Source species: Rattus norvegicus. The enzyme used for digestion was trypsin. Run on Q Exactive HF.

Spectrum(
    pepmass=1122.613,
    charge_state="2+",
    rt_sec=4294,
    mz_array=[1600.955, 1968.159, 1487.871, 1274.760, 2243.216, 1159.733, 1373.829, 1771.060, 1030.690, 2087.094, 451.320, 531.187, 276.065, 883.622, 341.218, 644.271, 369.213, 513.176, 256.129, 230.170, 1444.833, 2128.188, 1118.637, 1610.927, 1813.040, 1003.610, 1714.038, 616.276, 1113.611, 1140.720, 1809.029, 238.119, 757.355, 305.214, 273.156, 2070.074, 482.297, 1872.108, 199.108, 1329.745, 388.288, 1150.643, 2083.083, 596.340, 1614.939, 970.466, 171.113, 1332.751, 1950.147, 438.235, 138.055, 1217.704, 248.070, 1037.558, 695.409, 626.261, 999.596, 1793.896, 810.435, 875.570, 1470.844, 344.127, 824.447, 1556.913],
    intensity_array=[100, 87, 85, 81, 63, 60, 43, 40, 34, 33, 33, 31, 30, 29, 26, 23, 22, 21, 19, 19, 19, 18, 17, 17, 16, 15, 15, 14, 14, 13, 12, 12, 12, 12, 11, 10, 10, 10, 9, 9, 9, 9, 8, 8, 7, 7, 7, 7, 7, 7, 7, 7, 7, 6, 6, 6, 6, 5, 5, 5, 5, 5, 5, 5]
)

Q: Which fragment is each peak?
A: y1 at 451.32, y2 at 883.62, y3 at 1030.69, y4 at 1159.73, y5 at 1274.76, y6 at 1373.83, y7 at 1487.87, y8 at 1600.96, y9 at 1714.04, y10 at 1771.06, y11 at 1872.11, b2 at 276.07, b5 at 531.19, b6 at 644.27, b7 at 757.36, b9 at 970.47, b13 at 1793.90, y7-17 at 1470.84, b5-18 at 513.18, b6-18 at 626.26, a2 at 248.07, a6 at 616.28, prec-18(2+) at 1113.61, int GI at 171.11, int PT at 199.11, int PTG-18 at 238.12, int PTG at 256.13, int ILN at 341.22, int PTGI at 369.21, int PTGIL at 482.30, int PTGILN at 596.34, int DEFK[TMTpro] at 824.45, tag ion at 305.21

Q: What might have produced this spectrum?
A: DC[Carbamidomethyl]PTGILNVDEFK[TMTpro]K[TMTpro]
Assignment confidence: 99%